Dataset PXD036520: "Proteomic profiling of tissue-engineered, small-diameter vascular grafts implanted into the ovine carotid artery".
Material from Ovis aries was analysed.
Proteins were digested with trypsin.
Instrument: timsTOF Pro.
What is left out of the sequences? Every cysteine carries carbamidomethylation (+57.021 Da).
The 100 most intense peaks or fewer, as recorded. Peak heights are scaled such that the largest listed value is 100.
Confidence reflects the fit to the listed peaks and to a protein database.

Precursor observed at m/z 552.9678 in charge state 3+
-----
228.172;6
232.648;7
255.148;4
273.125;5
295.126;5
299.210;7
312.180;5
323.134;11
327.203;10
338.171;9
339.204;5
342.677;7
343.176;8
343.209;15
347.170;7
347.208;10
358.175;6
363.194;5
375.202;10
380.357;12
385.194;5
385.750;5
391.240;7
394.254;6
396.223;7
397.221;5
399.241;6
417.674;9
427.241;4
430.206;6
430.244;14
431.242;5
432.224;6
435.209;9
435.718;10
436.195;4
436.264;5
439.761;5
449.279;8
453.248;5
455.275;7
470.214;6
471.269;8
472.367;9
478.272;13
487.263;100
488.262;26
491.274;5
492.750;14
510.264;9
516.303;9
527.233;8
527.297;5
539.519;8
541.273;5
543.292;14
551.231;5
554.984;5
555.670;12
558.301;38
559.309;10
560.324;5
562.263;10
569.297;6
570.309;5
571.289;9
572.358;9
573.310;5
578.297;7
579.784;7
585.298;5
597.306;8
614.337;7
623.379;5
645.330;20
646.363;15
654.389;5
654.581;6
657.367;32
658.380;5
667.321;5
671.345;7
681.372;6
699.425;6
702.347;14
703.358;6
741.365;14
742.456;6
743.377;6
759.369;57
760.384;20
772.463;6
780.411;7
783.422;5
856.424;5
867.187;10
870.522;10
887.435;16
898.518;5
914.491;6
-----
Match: VKAFGPGLQGGSAGSPAR (prob. 0.99)
Modifications: none
Chemical formula: C72H117N23O22
Theoretical neutral mass: 1655.8744 Da
Mass error: +4.4 ppm
Intensity explained: 48%
Bond coverage: 11 of 17
Residues whose order the peaks leave open: V1-K2, F4-G7, P16-R18
Ion assignments:
- 228.172: b2
- 299.210: b3
- 342.677: y8-H2O²⁺
- 343.209: y3
- 347.208: int. KAF
- 396.223: int. PGLQ
- 430.244: y4
- 435.209: y10-H2O²⁺
- 453.248: int. PGLQG
- 478.272: b10²⁺
- 487.263: y5
- 488.262: y5 13C
- 510.264: int. PGLQGG
- 541.273: y6-NH3
- 558.301: y6
- 559.309: y6 13C
- 569.297: y13-NH3²⁺
- 597.306: y14-H2O²⁺
- 614.337: b14²⁺
- 645.330: y7
- 657.367: b7
- 671.345: y15-NH3²⁺
- 702.347: y8
- 741.365: y9-H2O
- 759.369: y9
- 870.522: a9
- 887.435: y10
- 898.518: b9